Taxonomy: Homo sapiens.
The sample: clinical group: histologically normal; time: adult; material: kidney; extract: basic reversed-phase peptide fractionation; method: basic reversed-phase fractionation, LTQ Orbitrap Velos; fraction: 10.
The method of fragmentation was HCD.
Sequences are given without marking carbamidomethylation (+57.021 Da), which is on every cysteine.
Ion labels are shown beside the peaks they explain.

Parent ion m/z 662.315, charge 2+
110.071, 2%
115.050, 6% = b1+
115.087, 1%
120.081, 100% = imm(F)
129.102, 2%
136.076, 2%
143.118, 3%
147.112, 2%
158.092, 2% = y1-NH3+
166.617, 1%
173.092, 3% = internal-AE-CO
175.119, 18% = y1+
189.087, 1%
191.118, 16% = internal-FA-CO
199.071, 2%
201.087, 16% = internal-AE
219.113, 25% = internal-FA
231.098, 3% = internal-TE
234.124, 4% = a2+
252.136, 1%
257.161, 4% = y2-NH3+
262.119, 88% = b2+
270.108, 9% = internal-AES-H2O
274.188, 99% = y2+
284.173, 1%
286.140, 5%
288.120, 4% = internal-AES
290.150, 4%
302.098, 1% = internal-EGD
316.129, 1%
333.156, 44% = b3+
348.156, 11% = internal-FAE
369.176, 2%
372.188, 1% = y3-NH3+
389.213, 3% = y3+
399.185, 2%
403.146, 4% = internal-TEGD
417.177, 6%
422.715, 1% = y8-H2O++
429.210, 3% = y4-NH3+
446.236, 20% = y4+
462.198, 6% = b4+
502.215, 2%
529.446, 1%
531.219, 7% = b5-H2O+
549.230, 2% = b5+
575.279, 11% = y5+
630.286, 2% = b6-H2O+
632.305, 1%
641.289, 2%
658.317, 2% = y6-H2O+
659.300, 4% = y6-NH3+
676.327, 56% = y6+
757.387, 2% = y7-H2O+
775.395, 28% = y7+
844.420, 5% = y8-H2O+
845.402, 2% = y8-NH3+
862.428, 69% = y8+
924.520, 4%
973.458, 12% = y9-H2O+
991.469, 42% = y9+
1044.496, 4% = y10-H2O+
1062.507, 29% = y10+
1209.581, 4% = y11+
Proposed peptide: [Carbamyl]-AFAESVTEGDVR
Estimated confidence: secure, 99%
Molecular formula: C55H86N16O22
Calculated mass: 1322.6103 Da
Cleavages seen: 11 of 11
Taxon: Homo sapiens
Observed mass: 1322.615 Da